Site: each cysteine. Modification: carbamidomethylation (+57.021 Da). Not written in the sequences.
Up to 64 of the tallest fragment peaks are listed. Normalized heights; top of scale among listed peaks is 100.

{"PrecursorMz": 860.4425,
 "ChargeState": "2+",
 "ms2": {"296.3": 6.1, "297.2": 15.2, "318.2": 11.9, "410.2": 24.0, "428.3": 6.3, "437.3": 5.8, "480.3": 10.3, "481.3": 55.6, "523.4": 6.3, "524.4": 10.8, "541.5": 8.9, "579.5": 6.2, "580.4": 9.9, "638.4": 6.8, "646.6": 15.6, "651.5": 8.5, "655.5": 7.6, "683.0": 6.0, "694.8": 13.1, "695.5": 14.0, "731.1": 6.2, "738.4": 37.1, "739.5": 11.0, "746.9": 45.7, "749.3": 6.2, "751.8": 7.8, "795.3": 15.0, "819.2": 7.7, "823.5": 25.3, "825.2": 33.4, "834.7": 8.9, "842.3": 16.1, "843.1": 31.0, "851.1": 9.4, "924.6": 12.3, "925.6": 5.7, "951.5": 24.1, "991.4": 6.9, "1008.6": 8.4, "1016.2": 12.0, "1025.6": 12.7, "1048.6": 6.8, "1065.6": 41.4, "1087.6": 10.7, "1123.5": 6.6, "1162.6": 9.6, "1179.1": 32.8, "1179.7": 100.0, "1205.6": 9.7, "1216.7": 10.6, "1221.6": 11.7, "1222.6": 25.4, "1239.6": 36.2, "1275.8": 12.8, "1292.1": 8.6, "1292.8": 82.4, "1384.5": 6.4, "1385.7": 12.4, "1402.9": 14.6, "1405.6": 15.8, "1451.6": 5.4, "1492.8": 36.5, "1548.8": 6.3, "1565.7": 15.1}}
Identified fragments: [(318.2, "y_2"), (481.3, "y_3"), (580.4, "y_4"), (695.5, "y_5"), (823.5, "y_6"), (951.5, "y_7"), (1065.6, "y_8"), (1179.7, "y_9"), (1292.8, "y_10"), (1405.6, "y_11"), (1492.8, "y_12"), (746.9, "y_12 2+"), (428.3, "b_4"), (541.5, "b_5"), (655.5, "b_6"), (1025.6, "b_9"), (1239.6, "b_11"), (1402.9, "b_12"), (1565.7, "b_13"), (1048.6, "y_8-NH3"), (1162.6, "y_9-NH3"), (1275.8, "y_10-NH3"), (297.2, "b_3-H2O"), (410.2, "b_4-H2O"), (523.4, "b_5-H2O"), (524.4, "b_5-NH3"), (638.4, "b_6-NH3"), (1008.6, "b_9-NH3"), (1123.5, "b_10-NH3"), (1221.6, "b_11-H2O"), (1222.6, "b_11-NH3"), (1384.5, "b_12-H2O"), (1385.7, "b_12-NH3"), (1548.8, "b_13-NH3")]
Peptide: NISIINNQQDVYYK[+8.0142], high
Mods: a heavy SILAC label on K14 | Monoisotopic mass: 1718.8719 Da | Intensity explained: 66% | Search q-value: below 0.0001 | Protein's organism: Staphylococcus aureus | Neutral mass: 1718.870 Da | Order not shown by the fragments: N1-I2

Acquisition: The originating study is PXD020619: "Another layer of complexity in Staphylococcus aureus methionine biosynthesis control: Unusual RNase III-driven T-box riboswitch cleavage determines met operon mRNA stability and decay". The biological material was derived from Staphylococcus aureus subsp. aureus str. Newman. Recorded for this sample: strain: Newman; material: cells; medium: chemically defined medium without methionine; treatment: methionine addition after methionine deprivation; dose: 10 mM methionine. Cleavage enzyme: trypsin. Low-resolution MS/MS; allow 0.5 m/z on fragment masses.